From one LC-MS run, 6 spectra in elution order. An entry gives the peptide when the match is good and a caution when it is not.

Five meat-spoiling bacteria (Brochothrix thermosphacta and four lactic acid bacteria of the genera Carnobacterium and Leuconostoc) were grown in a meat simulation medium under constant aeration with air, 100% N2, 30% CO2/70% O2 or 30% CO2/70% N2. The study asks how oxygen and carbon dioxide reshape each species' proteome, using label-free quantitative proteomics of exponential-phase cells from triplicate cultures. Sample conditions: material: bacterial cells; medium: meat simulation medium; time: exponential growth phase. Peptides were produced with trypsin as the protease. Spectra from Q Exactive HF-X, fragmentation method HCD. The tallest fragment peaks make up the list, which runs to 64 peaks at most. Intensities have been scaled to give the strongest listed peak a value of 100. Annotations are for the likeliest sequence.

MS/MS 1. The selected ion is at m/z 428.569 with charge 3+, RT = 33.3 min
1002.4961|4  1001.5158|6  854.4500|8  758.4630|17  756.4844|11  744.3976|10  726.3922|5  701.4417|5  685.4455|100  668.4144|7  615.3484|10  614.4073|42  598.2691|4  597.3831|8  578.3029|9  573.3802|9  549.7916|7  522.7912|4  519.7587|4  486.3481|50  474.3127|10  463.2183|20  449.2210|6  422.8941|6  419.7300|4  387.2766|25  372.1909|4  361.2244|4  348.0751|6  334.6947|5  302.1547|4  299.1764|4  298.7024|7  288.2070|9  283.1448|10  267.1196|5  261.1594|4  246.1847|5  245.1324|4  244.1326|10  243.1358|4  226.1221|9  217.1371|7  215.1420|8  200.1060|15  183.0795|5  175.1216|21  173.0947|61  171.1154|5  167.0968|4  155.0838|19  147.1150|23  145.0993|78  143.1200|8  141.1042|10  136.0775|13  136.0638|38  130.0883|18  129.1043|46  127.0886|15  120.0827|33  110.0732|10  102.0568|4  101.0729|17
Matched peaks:
147.12 y1 +K
246.18 y2 +V
334.69 y5++ +DH(+57.02)L
854.45 y7 +AD
1001.52 y8 +F
549.79 y9++ +P
578.30 y10++ +G
463.22 b8++
519.76 b9++ +L
129.10 y1-H2O
130.09 y1-NH3
422.89 precursor-NH3+++
110.07 immonium H
120.08 immonium F
Leading candidate: KGPFADDH(+57.02)LVK (prob. 65%); else KGPFADD(+57.02)HLVK (prob. 5%)

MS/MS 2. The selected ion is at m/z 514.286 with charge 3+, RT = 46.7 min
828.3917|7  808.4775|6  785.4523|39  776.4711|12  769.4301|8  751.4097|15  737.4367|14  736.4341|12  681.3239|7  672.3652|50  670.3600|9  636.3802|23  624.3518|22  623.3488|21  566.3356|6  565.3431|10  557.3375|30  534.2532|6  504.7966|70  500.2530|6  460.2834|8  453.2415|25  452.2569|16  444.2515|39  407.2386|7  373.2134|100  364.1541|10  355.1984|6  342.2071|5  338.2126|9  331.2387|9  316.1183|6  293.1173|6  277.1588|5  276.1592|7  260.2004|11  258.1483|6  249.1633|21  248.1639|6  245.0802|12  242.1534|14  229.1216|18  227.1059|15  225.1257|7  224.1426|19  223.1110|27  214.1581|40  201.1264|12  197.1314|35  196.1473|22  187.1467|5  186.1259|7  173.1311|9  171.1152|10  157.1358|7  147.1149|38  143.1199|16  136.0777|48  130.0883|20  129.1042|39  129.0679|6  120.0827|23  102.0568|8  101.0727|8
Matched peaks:
147.11 y1 +K
331.24 y3 +LA
460.28 y4 +E
623.35 y5 +Y
736.43 y6 +I
258.15 b3 +ASV
129.10 y1-H2O
130.09 y1-NH3
201.13 y2-NH3
102.06 immonium E
136.08 immonium Y
Leading candidate: ASVIYAEAIYELAK (prob. 60%); else GKTVDETALYEALK picked at isotope +3 (prob. 25%)

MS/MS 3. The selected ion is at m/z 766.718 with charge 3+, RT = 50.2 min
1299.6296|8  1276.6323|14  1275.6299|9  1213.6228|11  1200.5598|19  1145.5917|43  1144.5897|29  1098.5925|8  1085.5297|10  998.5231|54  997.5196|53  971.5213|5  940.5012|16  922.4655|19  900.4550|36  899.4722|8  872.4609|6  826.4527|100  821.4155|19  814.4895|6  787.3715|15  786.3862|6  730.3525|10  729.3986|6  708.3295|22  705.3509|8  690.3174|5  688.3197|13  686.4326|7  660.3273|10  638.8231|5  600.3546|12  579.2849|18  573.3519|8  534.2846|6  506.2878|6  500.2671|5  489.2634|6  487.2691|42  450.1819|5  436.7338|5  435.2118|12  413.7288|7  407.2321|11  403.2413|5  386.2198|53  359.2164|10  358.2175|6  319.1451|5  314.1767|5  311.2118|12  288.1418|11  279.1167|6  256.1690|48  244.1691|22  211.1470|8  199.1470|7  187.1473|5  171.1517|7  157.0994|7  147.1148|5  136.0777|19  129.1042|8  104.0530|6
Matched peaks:
147.11 y1 +K
244.17 y2 +P
407.23 y3 +Y
579.28 y5 +GD
708.33 y6 +E
821.42 y7 +I
922.47 y8 +T
1085.53 y9 +Y
1200.56 y10 +D
1299.63 y11 +V
730.35 b6
787.37 b7 +G
900.46 b8 +I
500.27 b9++ +V
1098.59 b10 +V
1213.62 b11 +D
129.10 y1-H2O
690.32 y6-H2O
187.15 a2
872.46 a8
314.18 int(VVD)
136.08 immonium Y
Leading candidate: TIRDEN(+0.98)GIVVDYTIEGDYPK (prob. 90%)
PTMs: deamidation on N6 | Calculated monoisotopic mass: 2297.1063 Da | Cleavages seen: 13 of 19 | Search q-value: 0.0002 | Residues whose order the peaks leave open: T1-N6, G16-D17

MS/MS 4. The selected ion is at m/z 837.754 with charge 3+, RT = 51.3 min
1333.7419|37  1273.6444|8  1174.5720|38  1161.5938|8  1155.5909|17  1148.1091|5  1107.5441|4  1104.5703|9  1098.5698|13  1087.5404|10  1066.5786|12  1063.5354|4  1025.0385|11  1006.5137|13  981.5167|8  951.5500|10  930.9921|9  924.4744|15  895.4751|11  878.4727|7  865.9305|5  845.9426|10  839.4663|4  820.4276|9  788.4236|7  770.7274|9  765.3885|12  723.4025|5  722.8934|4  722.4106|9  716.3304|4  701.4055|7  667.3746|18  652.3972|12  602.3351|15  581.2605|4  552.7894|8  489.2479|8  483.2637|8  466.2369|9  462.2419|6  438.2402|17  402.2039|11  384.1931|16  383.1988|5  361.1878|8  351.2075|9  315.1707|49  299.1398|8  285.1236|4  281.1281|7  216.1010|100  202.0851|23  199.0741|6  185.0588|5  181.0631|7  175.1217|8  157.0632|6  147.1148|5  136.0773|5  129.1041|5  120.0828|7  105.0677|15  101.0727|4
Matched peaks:
147.11 y1 +K
466.24 y4 +FGD
581.26 y5 +D
765.39 y7 +LA
383.20 y7++
878.47 y8 +I
1104.57 y10 +PE
552.79 y10++
1161.59 y11 +G
865.93 y16++
1006.51 y19++ +PAI
1063.54 y20++ +N
1155.59 y22++ +PS
770.73 y22+++
202.09 b2 +SN
299.14 b3 +P
129.10 y1-H2O
1087.54 y10-NH3
185.06 b2-NH3
281.13 b3-H2O
120.08 immonium F
Leading candidate: SNPSNPAIHETTTGPEILADFGDK (prob. 99%)
PTMs: none | Calculated monoisotopic mass: 2510.1925 Da | Cleavages seen: 12 of 23 | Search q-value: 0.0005 | Cleavage: one end was not made by the enzyme | Residues whose order the peaks leave open: S1-N2, P6-I8, H9-T13, P15-E16, L18-A19, F21-D23

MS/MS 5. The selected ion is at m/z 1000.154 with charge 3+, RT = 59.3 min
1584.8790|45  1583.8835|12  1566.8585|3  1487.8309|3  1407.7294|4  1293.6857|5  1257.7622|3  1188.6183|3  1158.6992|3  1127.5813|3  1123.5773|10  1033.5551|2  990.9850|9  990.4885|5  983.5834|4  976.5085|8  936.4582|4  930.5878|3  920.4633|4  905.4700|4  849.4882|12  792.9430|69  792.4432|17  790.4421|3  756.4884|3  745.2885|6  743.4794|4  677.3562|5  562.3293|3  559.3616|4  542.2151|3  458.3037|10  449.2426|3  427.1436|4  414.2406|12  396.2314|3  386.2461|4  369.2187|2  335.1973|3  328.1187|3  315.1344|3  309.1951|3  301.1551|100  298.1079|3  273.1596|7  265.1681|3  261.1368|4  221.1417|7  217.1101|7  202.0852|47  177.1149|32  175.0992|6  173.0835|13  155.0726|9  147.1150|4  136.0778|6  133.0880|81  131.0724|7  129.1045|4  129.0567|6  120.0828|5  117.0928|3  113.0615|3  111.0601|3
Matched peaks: no ion series assigned
Leading candidate: no reliable match

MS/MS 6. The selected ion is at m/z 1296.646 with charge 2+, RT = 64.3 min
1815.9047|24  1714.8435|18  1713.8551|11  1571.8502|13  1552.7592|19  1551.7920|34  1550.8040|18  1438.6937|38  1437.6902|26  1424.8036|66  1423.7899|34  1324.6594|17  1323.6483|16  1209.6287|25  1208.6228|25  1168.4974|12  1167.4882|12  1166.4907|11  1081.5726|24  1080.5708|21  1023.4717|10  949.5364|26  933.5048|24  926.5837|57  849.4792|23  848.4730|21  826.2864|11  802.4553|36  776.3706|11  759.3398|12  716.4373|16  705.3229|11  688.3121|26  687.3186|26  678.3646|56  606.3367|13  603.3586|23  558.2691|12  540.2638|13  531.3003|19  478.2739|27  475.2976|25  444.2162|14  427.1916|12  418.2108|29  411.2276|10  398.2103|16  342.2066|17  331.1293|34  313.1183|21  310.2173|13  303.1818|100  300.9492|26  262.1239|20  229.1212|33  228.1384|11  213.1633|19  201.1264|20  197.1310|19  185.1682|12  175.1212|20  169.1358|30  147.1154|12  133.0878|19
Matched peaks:
175.12 y1 +R
303.18 y2 +Q
418.21 y3 +D
531.30 y4 +L
678.36 y5 +F
848.47 y7 +GI
949.54 y8 +T
1080.57 y9 +M
1208.62 y11 +GA
1323.65 y12 +D
1437.69 y13 +N
1550.80 y14 +L
1713.86 y15 +Y
331.13 b3 +ESN
444.22 b4 +I
558.27 b5 +N
705.32 b6 +F
776.37 b7 +A
313.12 b3-H2O
427.19 b4-NH3
687.32 b6-H2O
688.31 b6-NH3
759.34 b7-NH3
1023.47 b9-NH3
849.48 y7 isotope
1081.57 y9 isotope
1209.63 y11 isotope
1324.66 y12 isotope
1438.69 y13 isotope
Leading candidate: ESNINFATYLNDGAMTGIFLDQR picked at isotope +2 (prob. 75%); else ESNINFATYLN(+0.98)DGAMTGIFLDQR picked at isotope +1 (prob. 20%)